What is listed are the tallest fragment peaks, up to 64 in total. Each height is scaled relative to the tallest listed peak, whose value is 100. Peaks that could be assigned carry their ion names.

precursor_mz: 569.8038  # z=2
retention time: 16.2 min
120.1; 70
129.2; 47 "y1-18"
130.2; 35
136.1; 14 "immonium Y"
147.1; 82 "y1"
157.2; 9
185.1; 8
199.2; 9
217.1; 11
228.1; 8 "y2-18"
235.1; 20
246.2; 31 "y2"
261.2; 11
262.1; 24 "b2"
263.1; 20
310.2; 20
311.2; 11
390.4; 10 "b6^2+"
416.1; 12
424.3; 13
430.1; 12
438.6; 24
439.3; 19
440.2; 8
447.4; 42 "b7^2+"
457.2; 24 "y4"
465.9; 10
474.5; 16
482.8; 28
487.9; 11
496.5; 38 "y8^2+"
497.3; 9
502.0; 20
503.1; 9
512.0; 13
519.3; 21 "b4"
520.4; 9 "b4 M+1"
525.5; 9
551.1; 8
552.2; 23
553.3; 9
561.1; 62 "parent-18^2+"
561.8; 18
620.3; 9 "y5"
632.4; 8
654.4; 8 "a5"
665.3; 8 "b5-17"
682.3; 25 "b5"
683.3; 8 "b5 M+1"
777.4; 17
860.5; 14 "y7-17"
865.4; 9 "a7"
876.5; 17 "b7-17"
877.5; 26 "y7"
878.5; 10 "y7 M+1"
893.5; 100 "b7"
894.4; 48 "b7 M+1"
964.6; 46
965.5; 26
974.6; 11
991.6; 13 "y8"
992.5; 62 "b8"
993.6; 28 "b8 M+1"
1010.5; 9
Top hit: FNTRYPNVK
Estimated confidence: 0.99
Mods: none; Chemical formula: C52H79N15O14; Error: -0.0 ppm; Matched intensity: 56%; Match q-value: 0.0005; Protein: Extracellular solute-binding protein family 1 (Ccel_2112, B8I424); Location: 81-89; Measured neutral mass: 1137.593 Da; Residues the ladder does not order: T3-R4

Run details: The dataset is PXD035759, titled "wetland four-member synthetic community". Recorded for this sample: organism: Ruminiclostridium cellulolyticum + Desulfovibrio vulgaris + Methanospirillum hungatei + Methanosaeta concilii; strain: H10 + Hildenborough + JF-1 + GP6; material: cells (quad-culture cell pellet); medium: modified VM medium with 10 g/L cellulose. The enzyme used for digestion was trypsin. The peptide ions were fragmented by HCD; the mass spectrometer was LTQ Orbitrap Elite. Fragments were measured at unit resolution, so match them within 0.5 m/z.